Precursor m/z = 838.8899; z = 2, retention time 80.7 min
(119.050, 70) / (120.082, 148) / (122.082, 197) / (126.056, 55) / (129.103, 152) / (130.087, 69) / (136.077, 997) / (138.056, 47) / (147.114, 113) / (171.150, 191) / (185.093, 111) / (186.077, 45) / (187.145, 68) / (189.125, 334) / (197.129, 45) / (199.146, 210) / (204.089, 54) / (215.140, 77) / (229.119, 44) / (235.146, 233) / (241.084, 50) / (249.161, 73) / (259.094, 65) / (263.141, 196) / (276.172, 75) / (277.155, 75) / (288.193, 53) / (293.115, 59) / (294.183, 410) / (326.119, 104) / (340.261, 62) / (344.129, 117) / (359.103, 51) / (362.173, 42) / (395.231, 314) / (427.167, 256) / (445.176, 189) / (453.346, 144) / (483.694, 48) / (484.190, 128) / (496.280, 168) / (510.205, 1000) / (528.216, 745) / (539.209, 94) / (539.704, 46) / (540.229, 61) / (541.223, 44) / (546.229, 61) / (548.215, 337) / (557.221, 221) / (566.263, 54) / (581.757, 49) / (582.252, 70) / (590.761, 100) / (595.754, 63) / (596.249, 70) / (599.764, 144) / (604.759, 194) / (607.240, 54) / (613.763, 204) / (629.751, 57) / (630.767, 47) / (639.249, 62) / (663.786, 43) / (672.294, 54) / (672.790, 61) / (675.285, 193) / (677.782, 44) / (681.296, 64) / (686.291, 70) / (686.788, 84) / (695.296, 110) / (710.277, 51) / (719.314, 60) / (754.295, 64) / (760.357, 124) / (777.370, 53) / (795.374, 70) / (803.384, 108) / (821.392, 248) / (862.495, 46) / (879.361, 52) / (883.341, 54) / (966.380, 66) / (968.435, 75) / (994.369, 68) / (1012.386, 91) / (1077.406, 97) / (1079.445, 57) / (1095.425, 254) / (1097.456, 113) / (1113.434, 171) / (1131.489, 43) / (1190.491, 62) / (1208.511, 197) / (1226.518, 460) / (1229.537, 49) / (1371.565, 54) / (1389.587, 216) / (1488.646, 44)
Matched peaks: 189.125 is y2 +VA, 288.193 is y3 +V, 259.094 is b2 +EE, 566.263 is b5 +GLH, 1012.386 is b9, 1113.434 is b10 +T, 557.221 is b10 2+, 1226.518 is b11 +L, 613.763 is b11 2+, 1389.587 is b12 +Y, 695.296 is b12 2+, 1488.646 is b13 +V, 241.084 is b2-H2O, 719.314 is b7-H2O, 994.369 is b9-H2O, 1095.425 is b10-H2O, 548.215 is b10-H2O 2+, 1208.511 is b11-H2O, 604.759 is b11-H2O 2+, 1371.565 is b12-H2O, 686.291 is b12-H2O 2+, 686.788 is b12-NH3 2+, 136.077 is immonium Y
Plausible peptides:
  EEGLHGNC[Carbamidomethyl]DTLYVVA	99%
Monoisotopic mass: 1675.7512 Da; Intensity explained: 33%; Backbone bonds with an ion: 7 of 14; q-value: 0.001; Specificity: one end was not made by the enzyme

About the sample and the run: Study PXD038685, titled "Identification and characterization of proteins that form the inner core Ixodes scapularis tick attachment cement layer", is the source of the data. The study covers Ixodes scapularis and Oryctolagus cuniculus. Sample conditions: extract: urea protein extract, trypsin digest. Digestion was done with trypsin. Instrument | Q Exactive HF.